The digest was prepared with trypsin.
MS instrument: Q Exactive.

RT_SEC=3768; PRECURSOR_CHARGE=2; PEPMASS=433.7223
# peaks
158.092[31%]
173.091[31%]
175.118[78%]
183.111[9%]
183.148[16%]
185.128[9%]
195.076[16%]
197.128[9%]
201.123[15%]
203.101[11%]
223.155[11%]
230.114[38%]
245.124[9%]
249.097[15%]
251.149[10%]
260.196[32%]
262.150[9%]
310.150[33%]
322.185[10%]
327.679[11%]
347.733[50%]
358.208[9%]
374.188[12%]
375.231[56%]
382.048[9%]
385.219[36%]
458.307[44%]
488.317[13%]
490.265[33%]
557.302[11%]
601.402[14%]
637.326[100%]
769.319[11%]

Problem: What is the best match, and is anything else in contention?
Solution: TQFDLSR
Probability correct: 99%

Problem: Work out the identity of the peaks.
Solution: 175.118 -> y(1) | 262.150 -> y(2) | 375.231 -> y(3) | 490.265 -> y(4) | 637.326 -> y(5) | 230.114 -> b(2) | 158.092 -> y(1)-NH3 | 245.124 -> y(2)-NH3 | 358.208 -> y(3)-NH3 | 374.188 -> y(6)-H2O++ | 183.111 -> internal LS-H2O | 201.123 -> internal LS

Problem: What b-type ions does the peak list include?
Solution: b2.